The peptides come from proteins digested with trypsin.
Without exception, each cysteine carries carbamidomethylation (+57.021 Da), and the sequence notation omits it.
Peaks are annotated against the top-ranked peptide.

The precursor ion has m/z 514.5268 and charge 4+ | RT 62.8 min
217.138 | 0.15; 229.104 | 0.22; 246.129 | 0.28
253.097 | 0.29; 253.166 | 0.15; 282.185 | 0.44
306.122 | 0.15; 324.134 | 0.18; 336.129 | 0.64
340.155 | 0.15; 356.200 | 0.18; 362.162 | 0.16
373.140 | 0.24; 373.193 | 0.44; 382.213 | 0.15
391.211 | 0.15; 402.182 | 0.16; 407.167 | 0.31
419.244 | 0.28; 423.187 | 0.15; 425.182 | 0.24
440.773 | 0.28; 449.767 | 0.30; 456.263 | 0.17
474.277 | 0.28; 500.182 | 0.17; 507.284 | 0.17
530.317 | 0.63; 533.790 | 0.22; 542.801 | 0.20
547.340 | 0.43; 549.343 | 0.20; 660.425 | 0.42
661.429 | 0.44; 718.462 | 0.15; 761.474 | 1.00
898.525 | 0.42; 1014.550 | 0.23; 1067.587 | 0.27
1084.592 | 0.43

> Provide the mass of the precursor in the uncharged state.
By the relation M = (m/z − 1.00728) × 4, M is 2054.078 Da.

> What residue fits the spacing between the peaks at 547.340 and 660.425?
The peaks are 113.085 apart, matching leucine or isoleucine (L/I) with residue mass 113.084.

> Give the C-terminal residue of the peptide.
R (arginine).

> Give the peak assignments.
419.244 y3+ +MLR; 547.340 y4+ +K; 660.425 y5+ +L; 761.474 y6+ +T; 898.525 y7+ +H; 449.767 y7++; 507.284 y8++ +D; 1084.592 y9+ +A; 542.801 y9++; 373.193 b3+ +VLC; 530.317 y4-NH3+; 533.790 y9-H2O++; 402.182 internal-CLQ; 425.182 internal-ADHT; 474.277 internal-TLKM

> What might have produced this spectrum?
VLCLQDEIADHTLKMLR 99%

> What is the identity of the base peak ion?
m/z 761.474 corresponds to y6+, i.e. the last 6 residues (TLKMLR), charge 1+.

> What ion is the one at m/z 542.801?
You are looking at y9++ at m/z 542.801, which corresponds to the last 9 residues (ADHTLKMLR), charge 2+.